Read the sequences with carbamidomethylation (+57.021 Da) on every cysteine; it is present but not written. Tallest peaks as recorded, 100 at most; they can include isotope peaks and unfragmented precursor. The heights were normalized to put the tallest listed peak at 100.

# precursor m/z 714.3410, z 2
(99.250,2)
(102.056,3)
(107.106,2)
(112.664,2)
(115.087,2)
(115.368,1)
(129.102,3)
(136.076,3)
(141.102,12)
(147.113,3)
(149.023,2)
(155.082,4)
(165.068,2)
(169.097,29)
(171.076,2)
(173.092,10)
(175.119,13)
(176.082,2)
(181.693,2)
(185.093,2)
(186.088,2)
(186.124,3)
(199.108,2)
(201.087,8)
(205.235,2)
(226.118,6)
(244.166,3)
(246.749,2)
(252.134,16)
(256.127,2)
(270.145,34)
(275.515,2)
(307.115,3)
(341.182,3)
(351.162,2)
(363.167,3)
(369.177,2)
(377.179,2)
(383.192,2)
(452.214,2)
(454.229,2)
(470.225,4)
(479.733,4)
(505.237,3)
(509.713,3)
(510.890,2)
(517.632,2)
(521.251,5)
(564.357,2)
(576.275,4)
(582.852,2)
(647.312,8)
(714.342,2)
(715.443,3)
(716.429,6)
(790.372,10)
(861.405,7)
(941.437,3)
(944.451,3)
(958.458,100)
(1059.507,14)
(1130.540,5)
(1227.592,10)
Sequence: AEPATPAE(me)AAQSDR
Confidence: 0.90
Close rivals: none close
Formula: C58H94N18O24
Monoisotopic mass: 1426.6688 Da
Backbone bonds with an ion: 11 of 13
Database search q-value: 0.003
Protein match: Myb-binding protein 1A (Mybbp1a, Q7TPV4)
Protein's organism: Mus musculus
Observed mass: 1426.667 Da
Order taken from the database: A1-E2, S12-D13
Annotated peaks:
- 958.46: y9
- 270.15: a3
- 169.10: PA internal
- 1059.51: y10
- 175.12: y1
- 141.10: PA-CO internal
- 1227.59: y12
- 173.09: a2
- 790.37: y7
- 647.31: y6
- 201.09: b2
- 861.41: y8
- 1130.54: y11
- 521.25: y10-H2O++
- 470.23: b5
- 479.73: y9++
- 576.28: y5
- 941.44: y9-NH3
- 341.18: a4
- 102.06: E immonium
- 505.24: y4
- 377.18: y3
- 199.11: TP internal
- 452.21: b5-H2O
- 454.23: PAE(me)AA internal
- 383.19: PAE(me)A internal
- 714.34: precursor++
- 369.18: b4

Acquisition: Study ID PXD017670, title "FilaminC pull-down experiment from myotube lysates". Species in the dataset: Homo sapiens and Mus musculus. Pull-down study testing whether FILIP1 and other myotube proteins bind differently to two filamin C (FLNc) fragments. His-tagged FLNc domains 1-3 and domains 18-21 on Ni-NTA beads were used as bait in lysates of differentiated mouse C2 myotubes, with empty beads as control; one gel band per lane was analysed. The protease here was trypsin. MS used: Q Exactive. Fragments with a clear isotope pattern were recalculated as singly charged ions.